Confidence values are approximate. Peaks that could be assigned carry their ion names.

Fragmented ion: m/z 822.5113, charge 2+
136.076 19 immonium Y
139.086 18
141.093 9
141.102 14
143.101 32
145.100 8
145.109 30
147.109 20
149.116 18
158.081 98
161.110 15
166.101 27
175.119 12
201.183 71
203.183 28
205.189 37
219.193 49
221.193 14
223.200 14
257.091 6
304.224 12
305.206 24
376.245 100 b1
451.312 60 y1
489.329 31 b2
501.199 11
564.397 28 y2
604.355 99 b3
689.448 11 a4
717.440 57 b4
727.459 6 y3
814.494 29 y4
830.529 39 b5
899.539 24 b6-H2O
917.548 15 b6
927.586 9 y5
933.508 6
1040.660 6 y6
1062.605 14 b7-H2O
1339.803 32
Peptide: (itraq8)-ALDLLSYLK(itraq8) (prob. 60%) / (itraq8)-ALDLSLYLK(itraq8) (prob. 15%) / anything else (prob. 25%)
The order of two neighbouring residues is in doubt.

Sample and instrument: Digested with trypsin. These spectra were measured on Q Exactive.